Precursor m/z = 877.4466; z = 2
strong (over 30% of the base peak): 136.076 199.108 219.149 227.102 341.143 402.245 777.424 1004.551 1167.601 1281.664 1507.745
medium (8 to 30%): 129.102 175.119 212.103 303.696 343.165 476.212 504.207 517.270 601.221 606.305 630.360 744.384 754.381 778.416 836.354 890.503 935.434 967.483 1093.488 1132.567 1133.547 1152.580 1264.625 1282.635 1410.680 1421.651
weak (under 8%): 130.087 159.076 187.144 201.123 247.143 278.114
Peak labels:
175.12	y(1) +R
402.25	y(3) +IN
517.27	y(4) +D
630.36	y(5) +L
777.42	y(6) +F
890.50	y(7) +I
1004.55	y(8) +N
1167.60	y(9) +Y
1281.66	y(10) +N
1410.68	y(11) +E
1507.75	y(12) +P
754.38	y(12)++
247.14	b(2) +FV
1264.63	y(10)-NH3
219.15	a(2)
199.11	PE-CO internal
227.10	PE internal
278.11	NY internal
341.14	PEN internal
504.21	PENY internal
136.08	imm. Y
Interpretation: FVPENYNIFLDINR
Probability correct: 99%
Also possible: none found
Monoisotopic mass: 1752.8835 Da
Precursor mass error: -2.8 ppm
Cleavages seen: 11 of 13
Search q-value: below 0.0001

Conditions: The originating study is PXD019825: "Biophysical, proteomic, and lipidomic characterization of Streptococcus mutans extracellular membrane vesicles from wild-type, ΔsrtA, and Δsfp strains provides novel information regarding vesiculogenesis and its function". Source species: Streptococcus mutans serotype C. Streptococcus mutans wild type and deletion mutants of sortase A and the 4'-phosphopantetheinyl transferase Sfp were compared. These runs are the proteomes of cytoplasmic membrane preparations from each strain. The design tests how the gene deletions change the membrane proteome. The sample: material: cytoplasmic membrane; medium: Terleckyj defined medium; genotype: sfp deletion. The enzyme used for digestion was trypsin. Data acquired on Q Exactive HF.